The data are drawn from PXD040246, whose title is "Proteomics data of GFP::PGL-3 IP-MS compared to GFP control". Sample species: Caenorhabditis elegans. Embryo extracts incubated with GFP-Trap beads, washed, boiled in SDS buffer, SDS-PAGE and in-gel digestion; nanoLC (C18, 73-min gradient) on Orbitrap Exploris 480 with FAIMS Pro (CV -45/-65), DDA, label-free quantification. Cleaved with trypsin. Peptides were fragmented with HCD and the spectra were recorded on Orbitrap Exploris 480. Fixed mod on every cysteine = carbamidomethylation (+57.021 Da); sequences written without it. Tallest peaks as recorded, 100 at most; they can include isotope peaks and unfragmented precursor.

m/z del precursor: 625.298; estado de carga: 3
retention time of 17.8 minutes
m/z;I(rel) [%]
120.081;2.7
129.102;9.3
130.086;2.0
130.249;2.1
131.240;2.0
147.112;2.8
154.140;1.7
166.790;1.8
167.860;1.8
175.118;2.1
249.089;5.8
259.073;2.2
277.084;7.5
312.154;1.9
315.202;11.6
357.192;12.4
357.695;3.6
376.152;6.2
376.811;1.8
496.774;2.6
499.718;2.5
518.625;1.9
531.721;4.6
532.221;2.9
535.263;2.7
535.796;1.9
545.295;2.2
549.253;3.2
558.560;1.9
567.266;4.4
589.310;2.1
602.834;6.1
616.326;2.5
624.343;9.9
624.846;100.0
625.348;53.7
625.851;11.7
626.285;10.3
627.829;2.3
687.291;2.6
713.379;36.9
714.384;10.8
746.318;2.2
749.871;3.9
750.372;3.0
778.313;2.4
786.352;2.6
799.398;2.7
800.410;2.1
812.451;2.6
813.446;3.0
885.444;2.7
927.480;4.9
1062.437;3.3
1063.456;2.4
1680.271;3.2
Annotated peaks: 147.112 y1; 315.202 y3; 545.295 y5; 616.326 y6; 713.379 y7; 357.192 y7^2; 812.451 y8; 927.480 y9; 627.829 y12^2; 749.871 y14^2; 799.398 y15^2; 277.084 b2; 376.152 b3; 1062.437 b9; 531.721 b9^2; 129.102 y1-H2O; 130.086 y1-NH3; 259.073 b2-H2O; 312.154 b3-CH4SO; 249.089 a2; 357.695 y7^2 iso1; 532.221 b9^2 iso1; 714.384 y7 iso1; 750.372 y14^2 iso1
Possible peptides: {"M(ox)EVDEAKQDVPATEPAK": "near certain"}
Modifications: oxidation on M1
Formula: C78H128N20O31S
Share of listed intensity explained: 37%
Cleavages seen: 10 of 16
Organism: Caenorhabditis elegans